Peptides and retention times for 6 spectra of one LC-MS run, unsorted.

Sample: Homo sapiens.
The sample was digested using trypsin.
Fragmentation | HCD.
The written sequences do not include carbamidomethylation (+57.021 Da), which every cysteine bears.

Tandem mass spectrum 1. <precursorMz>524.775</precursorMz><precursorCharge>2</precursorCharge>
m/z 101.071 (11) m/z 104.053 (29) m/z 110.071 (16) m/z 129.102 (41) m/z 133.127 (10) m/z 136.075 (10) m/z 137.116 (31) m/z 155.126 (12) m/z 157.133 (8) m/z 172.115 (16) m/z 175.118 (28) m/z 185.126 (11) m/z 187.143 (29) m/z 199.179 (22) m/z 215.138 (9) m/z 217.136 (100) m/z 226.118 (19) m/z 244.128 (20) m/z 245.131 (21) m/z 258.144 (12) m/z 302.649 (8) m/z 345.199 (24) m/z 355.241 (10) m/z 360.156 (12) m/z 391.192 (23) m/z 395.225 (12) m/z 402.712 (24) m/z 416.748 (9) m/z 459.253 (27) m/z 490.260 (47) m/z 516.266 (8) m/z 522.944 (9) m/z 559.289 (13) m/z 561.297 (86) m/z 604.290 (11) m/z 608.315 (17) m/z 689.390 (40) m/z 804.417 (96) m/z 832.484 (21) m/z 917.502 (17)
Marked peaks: y1 = 175.118; y3 = 391.192; y4 = 490.260; y5 = 561.297; y6 = 689.390; y6++ = 345.199; y7 = 804.417; y7++ = 402.712; y8 = 917.502; y8++ = 459.253; b2 = 245.131; b3 = 360.156; b5 = 559.289; a2 = 217.136; p-NH3++ = 516.266; int DK = 244.128; int AVS = 258.144; imm(M) = 104.053
Sequence: MLDKAVSER
Confidence: 99%
Alternatives: n/a
tR = 19.9 min

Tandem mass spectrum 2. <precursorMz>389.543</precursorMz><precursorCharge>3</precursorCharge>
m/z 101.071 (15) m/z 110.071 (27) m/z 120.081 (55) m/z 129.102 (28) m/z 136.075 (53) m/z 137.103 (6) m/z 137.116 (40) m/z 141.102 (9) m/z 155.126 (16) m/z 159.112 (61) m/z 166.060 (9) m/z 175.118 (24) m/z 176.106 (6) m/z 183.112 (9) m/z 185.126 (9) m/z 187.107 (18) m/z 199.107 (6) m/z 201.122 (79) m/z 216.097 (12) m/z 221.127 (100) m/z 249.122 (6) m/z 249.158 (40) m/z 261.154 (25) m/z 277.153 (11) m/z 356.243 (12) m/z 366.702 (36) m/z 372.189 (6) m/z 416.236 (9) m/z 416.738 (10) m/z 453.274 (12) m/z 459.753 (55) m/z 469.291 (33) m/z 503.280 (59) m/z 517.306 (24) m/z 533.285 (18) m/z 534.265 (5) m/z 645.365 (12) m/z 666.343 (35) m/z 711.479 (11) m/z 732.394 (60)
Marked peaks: y1 = 175.118; y4 = 517.306; y5 = 645.365; y6 = 732.394; y6++ = 366.702; y7++ = 416.236; y8++ = 459.753; y9++ = 533.285; b2 = 249.122; y3-NH3 = 372.189; a2 = 221.127; imm(Q) = 101.071; imm(F) = 120.081; y7++ isotope = 416.738
Sequence: TFSVSQKVDR
Confidence: 99%
Alternatives: n/a
tR = 26.0 min

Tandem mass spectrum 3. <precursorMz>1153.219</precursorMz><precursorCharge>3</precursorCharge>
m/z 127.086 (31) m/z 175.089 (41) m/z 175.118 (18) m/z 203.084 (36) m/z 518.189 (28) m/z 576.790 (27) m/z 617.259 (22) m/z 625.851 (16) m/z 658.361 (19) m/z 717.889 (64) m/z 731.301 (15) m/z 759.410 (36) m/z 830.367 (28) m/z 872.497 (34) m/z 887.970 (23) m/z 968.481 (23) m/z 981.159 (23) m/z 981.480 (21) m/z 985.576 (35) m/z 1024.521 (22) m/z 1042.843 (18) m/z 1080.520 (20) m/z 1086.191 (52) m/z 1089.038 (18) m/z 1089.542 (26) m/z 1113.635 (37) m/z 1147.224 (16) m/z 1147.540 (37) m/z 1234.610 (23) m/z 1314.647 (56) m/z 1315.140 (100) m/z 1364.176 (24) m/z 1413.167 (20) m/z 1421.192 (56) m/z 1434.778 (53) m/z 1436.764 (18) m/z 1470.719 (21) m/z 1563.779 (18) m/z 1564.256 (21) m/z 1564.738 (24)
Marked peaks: y1 = 175.118; y5 = 658.361; y6 = 759.410; y7 = 872.497; y8 = 985.576; y9 = 1113.635; y10++ = 625.851; y12 = 1434.778; y12++ = 717.889; y15++ = 887.970; y17++ = 1024.521; y18++ = 1089.038; y20++ = 1234.610; y21++ = 1314.647; y22++ = 1364.176; y23++ = 1421.192; y24++ = 1470.719; y26++ = 1563.779; y26+++ = 1042.843; b2 = 203.084; b5 = 518.189; b6 = 617.259; b7 = 731.301; b8 = 830.367; y18-NH3++ = 1080.520; a2 = 175.089; p-H2O+++ = 1147.224; p-NH3+++ = 1147.540; y18++ isotope = 1089.542; y21++ isotope = 1315.140
Sequence: AMEGEVNVCYKELCGPWPSHQLLTNQLQR
Confidence: 99%
Alternatives: n/a
tR = 72.2 min

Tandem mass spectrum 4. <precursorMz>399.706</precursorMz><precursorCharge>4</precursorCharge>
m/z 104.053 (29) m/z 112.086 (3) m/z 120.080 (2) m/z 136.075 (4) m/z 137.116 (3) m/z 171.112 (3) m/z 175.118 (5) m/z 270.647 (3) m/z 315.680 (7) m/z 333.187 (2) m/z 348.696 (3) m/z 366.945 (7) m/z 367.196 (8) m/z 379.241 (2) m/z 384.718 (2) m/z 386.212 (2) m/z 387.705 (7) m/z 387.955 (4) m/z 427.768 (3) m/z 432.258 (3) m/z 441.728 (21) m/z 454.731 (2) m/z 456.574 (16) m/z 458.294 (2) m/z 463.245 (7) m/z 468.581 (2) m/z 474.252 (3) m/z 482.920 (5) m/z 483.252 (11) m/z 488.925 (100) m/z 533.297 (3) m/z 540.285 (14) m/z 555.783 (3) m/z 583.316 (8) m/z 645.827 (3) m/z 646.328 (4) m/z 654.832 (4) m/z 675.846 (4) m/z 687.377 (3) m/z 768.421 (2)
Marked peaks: y1 = 175.118; y3 = 386.212; y5 = 540.285; y5++ = 270.647; y6++ = 348.696; y8++ = 441.728; y10++ = 555.783; y12+++ = 456.574; y13+++ = 488.925; y13++++ = 366.945; y12-NH3++ = 675.846; int PTRLD = 583.316; imm(M) = 104.053; imm(R-NH3) = 112.086; y13++++ isotope = 367.196
Sequence: MPTRLDGERPGPNR
Confidence: 99%
Alternatives: n/a
tR = 23.8 min

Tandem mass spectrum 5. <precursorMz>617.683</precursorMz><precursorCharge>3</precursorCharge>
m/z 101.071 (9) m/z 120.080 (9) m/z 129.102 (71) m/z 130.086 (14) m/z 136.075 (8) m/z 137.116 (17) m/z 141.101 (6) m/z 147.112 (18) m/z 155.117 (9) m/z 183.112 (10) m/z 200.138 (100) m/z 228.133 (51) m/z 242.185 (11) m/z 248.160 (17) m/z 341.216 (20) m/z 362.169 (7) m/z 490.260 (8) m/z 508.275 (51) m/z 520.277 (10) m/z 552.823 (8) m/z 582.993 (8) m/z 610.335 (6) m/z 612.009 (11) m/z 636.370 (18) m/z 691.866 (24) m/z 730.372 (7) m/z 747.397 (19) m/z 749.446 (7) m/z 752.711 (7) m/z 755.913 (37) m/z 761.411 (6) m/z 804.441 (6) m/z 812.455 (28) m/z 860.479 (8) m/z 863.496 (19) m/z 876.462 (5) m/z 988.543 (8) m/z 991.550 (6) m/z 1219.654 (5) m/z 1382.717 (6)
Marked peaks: y1 = 147.112; y2 = 248.160; y4 = 508.275; y5 = 636.370; y6 = 749.446; y7 = 863.496; y8 = 991.550; y9++ = 552.823; y10 = 1219.654; y10++ = 610.335; y11 = 1382.717; y11++ = 691.866; y12++ = 755.913; y13++ = 812.455; b2 = 228.133; b3 = 341.216; b6 = 747.397; b7 = 860.479; b8 = 988.543; y1-H2O = 129.102; y1-NH3 = 130.086; y4-H2O = 490.260; b6-NH3 = 730.372; a2 = 200.138; p-NH3+++ = 612.009; int IK = 242.185; int PYT = 362.169; int IKYD = 520.277; imm(Q) = 101.071; imm(Y) = 136.075
Sequence: NLIKYDLQNLKPYTK
Confidence: 99%
Alternatives: n/a
tR = 57.4 min

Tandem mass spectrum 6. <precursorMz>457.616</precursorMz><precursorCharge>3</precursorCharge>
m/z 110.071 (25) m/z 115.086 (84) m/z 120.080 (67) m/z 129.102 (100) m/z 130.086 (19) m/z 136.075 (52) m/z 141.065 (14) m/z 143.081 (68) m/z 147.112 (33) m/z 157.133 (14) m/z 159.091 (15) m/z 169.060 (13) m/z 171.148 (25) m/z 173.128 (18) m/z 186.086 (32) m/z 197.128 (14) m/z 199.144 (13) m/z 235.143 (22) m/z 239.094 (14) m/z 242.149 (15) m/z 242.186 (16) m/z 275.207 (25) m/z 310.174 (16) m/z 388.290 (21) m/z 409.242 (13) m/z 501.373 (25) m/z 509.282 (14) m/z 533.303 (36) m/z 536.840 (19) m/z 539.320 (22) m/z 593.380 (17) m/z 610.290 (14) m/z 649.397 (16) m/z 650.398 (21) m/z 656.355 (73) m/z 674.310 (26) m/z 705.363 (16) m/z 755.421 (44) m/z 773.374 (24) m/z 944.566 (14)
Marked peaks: y1 = 147.112; y2 = 275.207; y3 = 388.290; y4 = 501.373; y8 = 944.566; y9++ = 536.840; y10++ = 593.380; y11++ = 650.398; b2 = 186.086; y1-H2O = 129.102; y1-NH3 = 130.086; b2-NH3 = 169.060
Sequence: ANIKDLSQILKK
Confidence: 99%
Alternatives: n/a
tR = 52.3 min